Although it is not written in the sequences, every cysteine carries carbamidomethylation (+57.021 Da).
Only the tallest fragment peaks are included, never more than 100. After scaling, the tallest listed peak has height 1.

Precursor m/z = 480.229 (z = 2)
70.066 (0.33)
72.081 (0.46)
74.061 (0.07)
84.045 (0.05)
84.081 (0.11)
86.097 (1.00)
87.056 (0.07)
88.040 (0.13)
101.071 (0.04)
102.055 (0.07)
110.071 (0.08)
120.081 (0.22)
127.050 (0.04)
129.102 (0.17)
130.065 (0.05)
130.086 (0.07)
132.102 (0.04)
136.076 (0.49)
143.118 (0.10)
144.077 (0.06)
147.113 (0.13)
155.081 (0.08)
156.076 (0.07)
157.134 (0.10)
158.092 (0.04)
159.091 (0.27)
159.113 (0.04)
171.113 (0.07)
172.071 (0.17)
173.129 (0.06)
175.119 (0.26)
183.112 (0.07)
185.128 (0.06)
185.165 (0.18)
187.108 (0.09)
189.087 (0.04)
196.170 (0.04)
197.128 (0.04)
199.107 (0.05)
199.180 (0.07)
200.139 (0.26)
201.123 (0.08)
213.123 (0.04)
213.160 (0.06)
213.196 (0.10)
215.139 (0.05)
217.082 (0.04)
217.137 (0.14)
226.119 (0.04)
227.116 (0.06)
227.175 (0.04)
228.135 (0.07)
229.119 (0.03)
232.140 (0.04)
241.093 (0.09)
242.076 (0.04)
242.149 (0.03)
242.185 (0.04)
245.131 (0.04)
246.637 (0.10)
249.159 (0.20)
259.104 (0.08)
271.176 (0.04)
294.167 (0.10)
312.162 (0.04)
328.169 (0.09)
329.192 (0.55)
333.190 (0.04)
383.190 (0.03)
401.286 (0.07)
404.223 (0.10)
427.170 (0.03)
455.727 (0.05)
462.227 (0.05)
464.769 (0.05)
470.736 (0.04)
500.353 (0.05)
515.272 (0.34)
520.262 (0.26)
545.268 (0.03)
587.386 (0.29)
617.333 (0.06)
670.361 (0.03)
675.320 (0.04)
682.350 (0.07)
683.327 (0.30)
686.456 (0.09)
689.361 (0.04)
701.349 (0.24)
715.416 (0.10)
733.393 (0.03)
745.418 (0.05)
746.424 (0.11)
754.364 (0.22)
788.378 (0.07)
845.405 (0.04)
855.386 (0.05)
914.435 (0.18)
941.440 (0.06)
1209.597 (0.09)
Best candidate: NGSWWPGR (99%)
Formula: C44H58N14O11
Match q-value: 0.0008
Precursor neutral mass: 958.443 Da
Residues whose order the peaks leave open: none
Peak labels: 70.07 Imm-P; 87.06 a1; 144.08 a2; 158.09 y1-NH3; 159.09 Imm-W; 172.07 b2; 175.12 y1; 232.14 y2; 241.09 b3-H2O; 242.08 b3-NH3; 259.10 b3; 329.19 y3; 427.17 b4-H2O; 515.27 y4; 701.35 y5; 788.38 y6; 845.41 y7

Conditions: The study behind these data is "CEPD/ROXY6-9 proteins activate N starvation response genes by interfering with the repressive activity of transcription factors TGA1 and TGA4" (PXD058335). Sample origin: Arabidopsis thaliana. Conditions of this sample: strain: Col-0; material: root; treatment: biotin 150 µM, 1 h; extract: streptavidin pull-down of biotinylated proteins. Digestion protease: trypsin. Instrument of acquisition: Q Exactive HF. The software merged each recognised isotope cluster into one peak at charge 1.